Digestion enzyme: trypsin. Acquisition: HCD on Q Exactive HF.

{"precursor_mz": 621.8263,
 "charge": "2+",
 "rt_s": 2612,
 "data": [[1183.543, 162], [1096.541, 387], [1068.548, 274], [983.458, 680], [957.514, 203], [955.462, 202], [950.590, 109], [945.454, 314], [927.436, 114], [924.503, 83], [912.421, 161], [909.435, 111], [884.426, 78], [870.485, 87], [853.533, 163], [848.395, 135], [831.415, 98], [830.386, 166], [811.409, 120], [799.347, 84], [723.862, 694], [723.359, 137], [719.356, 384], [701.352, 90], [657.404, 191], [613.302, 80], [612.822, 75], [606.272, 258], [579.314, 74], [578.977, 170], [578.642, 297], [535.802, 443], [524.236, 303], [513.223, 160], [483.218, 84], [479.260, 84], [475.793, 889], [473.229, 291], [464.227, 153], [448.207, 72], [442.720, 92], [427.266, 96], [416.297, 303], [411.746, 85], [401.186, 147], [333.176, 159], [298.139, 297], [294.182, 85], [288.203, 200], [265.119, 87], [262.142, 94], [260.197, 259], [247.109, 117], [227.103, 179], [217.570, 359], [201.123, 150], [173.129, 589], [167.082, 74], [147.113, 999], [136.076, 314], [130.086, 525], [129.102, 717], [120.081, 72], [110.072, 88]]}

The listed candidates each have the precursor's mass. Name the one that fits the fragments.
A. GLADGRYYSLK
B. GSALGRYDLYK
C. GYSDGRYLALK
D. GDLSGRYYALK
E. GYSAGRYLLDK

Option D: GDLSGRYYALK. b and y ions with a match: 4 for A, 3 for B, 6 for C, 9 for D and 3 for E.

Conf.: 0.99
Peak labels:
- y1-H2O, 129.102
- y1-NH3, 130.086
- imm Y, 136.076
- y1, 147.113
- y2, 260.197
- int SGRY, 464.227
- y8++, 479.260
- y9++, 535.802
- prec-H2O++, 612.822
- y7, 870.485
- a8, 884.426
- b8, 912.421
- a9, 955.462
- y8, 957.514
- b9, 983.458
- a10, 1068.548
- b10, 1096.541